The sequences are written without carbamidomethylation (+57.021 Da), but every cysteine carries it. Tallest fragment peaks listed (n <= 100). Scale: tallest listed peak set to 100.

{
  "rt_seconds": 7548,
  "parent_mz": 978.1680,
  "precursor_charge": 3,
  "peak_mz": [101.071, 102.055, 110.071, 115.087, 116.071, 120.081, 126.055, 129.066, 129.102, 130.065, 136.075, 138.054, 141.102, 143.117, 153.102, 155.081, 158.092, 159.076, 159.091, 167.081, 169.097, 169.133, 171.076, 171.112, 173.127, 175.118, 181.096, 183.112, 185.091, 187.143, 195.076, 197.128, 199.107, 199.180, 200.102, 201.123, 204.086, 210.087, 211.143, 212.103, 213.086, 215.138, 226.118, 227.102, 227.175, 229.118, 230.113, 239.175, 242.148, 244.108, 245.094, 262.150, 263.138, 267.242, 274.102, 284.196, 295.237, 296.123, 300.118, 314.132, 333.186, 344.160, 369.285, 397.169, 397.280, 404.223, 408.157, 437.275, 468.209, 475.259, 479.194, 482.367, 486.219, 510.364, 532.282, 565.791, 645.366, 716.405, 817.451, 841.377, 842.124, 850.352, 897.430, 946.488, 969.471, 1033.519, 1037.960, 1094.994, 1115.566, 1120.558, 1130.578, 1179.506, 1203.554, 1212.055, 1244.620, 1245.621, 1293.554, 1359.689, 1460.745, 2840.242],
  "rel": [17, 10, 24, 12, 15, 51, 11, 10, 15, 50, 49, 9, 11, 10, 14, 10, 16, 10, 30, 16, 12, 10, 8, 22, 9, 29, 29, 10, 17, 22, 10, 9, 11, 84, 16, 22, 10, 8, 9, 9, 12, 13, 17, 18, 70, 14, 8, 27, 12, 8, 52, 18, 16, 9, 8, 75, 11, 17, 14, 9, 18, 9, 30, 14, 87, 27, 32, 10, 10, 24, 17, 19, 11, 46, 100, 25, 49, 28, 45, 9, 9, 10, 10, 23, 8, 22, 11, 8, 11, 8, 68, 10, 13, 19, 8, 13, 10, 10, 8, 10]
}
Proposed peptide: IIIGIPM[+15.9949]YAQGWTLDNPSETAIGAAASR [possible]; or IIIGIP[+15.9949]MYAQGWTLDNPSETAIGAAASR [unlikely]; or IIIGIPMYAQGW[+15.9949]TLDNPSETAIGAAASR [unlikely]
Neutral mass: 2931.482 Da
Assigned peaks, taking the likeliest candidate:
mz,ion
175.118,y1
262.150,y2
333.186,y3
404.223,y4
475.259,y5
532.282,y6
645.366,y7
716.405,y8
817.451,y9
946.488,y10
1033.519,y11
1130.578,y12
565.791,y12^2
1244.620,y13
1212.055,y23^2
227.175,b2
397.280,b4
510.364,b5
1460.745,b13
158.092,y1-NH3
1203.554,y23-NH3^2
199.180,a2
369.285,a4
482.367,a5
129.066,int. GA
143.117,int. IG-CO
159.076,int. AS
167.081,int. PS-H2O
171.112,int. IG
185.091,int. PS
187.143,int. TL-CO
197.128,int. TL-H2O
200.102,int. AQ
201.123,int. LD-CO
211.143,int. IP
212.103,int. NP
215.138,int. TL
229.118,int. LD
230.113,int. AAS
242.148,int. AIG
244.108,int. GW
245.094,int. PM[+15.9949]
284.196,int. IIG
296.123,int. PSE-H2O
314.132,int. PSE
408.157,int. PM[+15.9949]Y
479.194,int. PM[+15.9949]YA
486.219,int. PSETA
101.071,immonium Q
102.055,immonium E
136.075,immonium Y
159.091,immonium W
1245.621,y13 isotope

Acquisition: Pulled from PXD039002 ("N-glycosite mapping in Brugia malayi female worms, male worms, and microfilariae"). Source organism: Brugia malayi. Digestion protease: trypsin. The mass spectrometer used was Q Exactive, with HCD as the fragmentation method.